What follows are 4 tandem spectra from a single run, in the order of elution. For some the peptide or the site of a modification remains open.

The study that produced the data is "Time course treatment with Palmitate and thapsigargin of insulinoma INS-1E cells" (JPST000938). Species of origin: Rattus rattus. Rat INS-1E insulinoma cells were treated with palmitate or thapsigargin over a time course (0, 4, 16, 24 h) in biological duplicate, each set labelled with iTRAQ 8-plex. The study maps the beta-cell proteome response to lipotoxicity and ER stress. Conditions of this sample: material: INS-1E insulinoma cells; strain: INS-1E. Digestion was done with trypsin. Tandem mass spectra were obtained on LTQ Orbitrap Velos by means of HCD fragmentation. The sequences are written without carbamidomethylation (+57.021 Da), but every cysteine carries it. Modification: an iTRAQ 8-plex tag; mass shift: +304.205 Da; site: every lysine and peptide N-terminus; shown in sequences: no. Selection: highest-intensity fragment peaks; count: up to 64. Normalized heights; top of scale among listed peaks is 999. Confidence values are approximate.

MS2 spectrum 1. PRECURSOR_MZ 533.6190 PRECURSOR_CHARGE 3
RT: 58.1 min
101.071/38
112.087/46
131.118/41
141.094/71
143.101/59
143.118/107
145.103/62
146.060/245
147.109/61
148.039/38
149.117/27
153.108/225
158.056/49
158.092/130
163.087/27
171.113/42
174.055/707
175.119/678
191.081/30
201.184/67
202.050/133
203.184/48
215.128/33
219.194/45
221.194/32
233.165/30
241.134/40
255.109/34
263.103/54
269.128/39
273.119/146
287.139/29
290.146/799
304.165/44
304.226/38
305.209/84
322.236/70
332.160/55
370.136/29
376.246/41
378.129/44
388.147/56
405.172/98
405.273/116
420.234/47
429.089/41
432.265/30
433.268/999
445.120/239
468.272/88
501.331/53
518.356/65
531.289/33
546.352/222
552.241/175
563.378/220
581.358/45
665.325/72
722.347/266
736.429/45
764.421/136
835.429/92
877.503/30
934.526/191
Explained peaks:
y1 175.12
y2 290.15
y3 405.17
y4 552.24
y5 665.33
y6 722.35
y7 835.43
b1 433.27
b2 546.35
b3 764.42
b4 877.50
b5 934.53
y1-NH3 158.09
y2-NH3 273.12
y3-NH3 388.15
a1 405.27
a2 518.36
a3 736.43
int. LG-CO 143.12
int. LG 171.11
int. FD 263.10
int. IW[+31.9898]-CO 304.17
int. IW[+31.9898] 332.16
int. FDD 378.13
immonium Q 101.07
immonium R-NH3 112.09
cleaved tag 305.21
Candidate sequences:
1. QIW[+31.9898]LGLFDDR 0.90
Chemical formula: C66[13C]7H111N18[15N]O21; Explained intensity: 61%; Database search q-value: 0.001; Order not fixed by the main ion series: none

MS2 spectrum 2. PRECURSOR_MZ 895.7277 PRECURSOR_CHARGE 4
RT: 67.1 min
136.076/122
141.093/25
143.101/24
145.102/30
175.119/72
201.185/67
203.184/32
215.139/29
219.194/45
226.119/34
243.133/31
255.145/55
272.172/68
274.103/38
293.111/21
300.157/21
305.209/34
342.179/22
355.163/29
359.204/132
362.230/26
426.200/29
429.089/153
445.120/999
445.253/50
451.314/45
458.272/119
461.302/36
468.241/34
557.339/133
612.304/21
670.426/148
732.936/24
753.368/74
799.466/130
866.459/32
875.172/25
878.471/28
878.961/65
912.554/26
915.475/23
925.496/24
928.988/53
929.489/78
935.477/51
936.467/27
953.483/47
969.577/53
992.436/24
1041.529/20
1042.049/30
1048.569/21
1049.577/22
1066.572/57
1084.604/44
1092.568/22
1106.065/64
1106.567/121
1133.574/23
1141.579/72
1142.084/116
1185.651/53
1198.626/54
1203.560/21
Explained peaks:
y1 175.12
y2 272.17
y3 359.20
y4 458.27
y5 557.34
y6 670.43
y7 799.47
y8 912.55
y9 969.58
y10 1084.60
y11 1185.65
b3 753.37
b4 866.46
b5 953.48
b6 1066.57
b11++ 878.47
b12++ 928.99
b14++ 1041.53
b15++ 1106.07
b16++ 1141.58
y2-NH3 255.15
y3-NH3 342.18
b5-H2O 935.48
b6-H2O 1048.57
a5 925.50
int. TDG 274.10
int. GLE 300.16
int. PQE 355.16
int. PQEA 426.20
immonium Y 136.08
cleaved tag 305.21
b12++ M+1 929.49
b5-H2O M+1 936.47
b6-H2O M+1 1049.58
b15++ M+1 1106.57
b16++ M+1 1142.08
Candidate sequences:
1. TW[+31.9898]ELSLYELQRTPQEAITDGLEIVVSPR 0.85
2. another sequence or form 0.15
Chemical formula: C152[13C]7H255N40[15N]O52; Explained intensity: 53%; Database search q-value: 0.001; Source protein: E3 ubiquitin-protein ligase RING2 (Rnf2, Q4KLY4); Location: 16-43; Order not fixed by the main ion series: T1-E3, Y7-R11, P13-Q14

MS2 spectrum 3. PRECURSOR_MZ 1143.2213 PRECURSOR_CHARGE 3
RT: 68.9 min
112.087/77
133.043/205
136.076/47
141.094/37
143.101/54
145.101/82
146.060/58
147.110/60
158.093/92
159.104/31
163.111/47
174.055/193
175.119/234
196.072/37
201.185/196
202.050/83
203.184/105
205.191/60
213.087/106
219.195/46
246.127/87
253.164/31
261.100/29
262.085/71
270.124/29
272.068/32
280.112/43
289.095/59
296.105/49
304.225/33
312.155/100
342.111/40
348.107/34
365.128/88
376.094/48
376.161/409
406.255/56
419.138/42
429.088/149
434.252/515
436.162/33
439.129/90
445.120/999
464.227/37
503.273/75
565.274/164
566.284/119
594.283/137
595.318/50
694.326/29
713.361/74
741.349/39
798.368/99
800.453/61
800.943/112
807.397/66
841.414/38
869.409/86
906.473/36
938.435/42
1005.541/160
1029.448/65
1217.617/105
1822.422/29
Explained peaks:
y1 175.12
y3 464.23
y4 565.27
y5 694.33
y6 807.40
y7 906.47
y8 1005.54
y8++ 503.27
y10 1217.62
y13++ 800.45
b1 434.25
b2 594.28
b3 741.35
b4 798.37
b5 869.41
b6 1029.45
y1-NH3 158.09
y2-NH3 376.16
a1 406.26
a2 566.28
a3 713.36
a5 841.41
int. PD 213.09
int. TC 262.09
int. GAC 289.10
int. PDV 312.16
int. CFG 365.13
int. CFGA 436.16
int. CYD 439.13
immonium R-NH3 112.09
immonium C(cam) 133.04
immonium Y 136.08
y13++ M+1 800.94
Candidate sequences:
1. ECFGACLFTCYDLLRPDVVLETAW[+31.9898]R 0.90
Chemical formula: C145[13C]7H231N38[15N]O45S3; Explained intensity: 56%; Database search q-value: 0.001; Source protein: Clathrin heavy chain 1 (Cltc, P11442); Location: 1564-1588; Order not fixed by the main ion series: L7-D12, L13-R15, P16-D17, A23-W24

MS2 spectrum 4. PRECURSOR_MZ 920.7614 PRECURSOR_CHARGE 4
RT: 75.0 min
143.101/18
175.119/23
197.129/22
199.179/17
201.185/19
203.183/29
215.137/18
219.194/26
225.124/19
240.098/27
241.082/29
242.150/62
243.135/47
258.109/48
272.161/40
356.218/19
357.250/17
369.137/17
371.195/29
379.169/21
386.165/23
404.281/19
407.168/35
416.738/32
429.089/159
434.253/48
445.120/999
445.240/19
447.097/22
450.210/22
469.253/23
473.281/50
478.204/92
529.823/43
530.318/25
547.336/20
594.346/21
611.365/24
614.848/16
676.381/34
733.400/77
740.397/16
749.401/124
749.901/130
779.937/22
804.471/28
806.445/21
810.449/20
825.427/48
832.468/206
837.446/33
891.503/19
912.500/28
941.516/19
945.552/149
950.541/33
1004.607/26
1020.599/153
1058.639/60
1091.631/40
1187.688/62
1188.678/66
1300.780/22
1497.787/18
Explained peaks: -
Candidate sequences: no reliable match